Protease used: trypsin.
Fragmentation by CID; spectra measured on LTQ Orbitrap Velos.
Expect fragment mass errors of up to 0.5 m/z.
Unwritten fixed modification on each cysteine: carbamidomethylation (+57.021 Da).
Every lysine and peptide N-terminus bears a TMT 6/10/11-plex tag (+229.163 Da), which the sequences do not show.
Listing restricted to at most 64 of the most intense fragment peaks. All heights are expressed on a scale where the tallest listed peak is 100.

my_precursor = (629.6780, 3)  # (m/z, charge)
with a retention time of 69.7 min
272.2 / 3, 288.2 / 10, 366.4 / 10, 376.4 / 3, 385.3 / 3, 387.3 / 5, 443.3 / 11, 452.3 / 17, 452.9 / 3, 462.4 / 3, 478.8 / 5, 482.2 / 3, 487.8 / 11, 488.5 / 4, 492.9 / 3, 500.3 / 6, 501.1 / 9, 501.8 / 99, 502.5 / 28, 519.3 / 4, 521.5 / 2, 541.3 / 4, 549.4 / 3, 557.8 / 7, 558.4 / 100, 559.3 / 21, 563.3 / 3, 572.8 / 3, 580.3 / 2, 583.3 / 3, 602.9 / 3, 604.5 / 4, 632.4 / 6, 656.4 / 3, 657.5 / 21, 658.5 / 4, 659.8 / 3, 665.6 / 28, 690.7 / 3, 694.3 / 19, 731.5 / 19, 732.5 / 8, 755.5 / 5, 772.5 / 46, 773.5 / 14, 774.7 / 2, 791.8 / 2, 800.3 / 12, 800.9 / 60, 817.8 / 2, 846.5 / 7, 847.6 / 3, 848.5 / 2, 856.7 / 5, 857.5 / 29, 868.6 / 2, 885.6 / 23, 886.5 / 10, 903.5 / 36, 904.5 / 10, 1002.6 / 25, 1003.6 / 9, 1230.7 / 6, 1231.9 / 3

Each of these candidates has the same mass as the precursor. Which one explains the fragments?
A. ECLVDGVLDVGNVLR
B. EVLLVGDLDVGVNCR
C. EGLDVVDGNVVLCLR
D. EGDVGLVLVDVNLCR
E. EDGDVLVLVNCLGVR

A

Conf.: confident
Fragment matches: y5 at 558.4; b7++ at 501.8; y7 at 772.5; b6 at 903.5; b10++ at 665.6; b7 at 1002.6; y8 at 885.6; y5 isotope at 559.3; y6 at 657.5; b4 at 731.5; b11++ at 694.3; b6++ at 452.3; y7 isotope at 773.5; y8++ at 443.3; y2 at 288.2; y8 isotope at 886.5; b6 isotope at 904.5; b4++ at 366.4; b7 isotope at 1003.6; b4 isotope at 732.5; b5 at 846.5; b3 at 632.4; b9 at 1230.7; y7-NH3 at 755.5; b2 at 519.3; y6 isotope at 658.5; b5 isotope at 847.6; b10-H2O++ at 656.4; b8-H2O++ at 549.4; y10++ at 521.5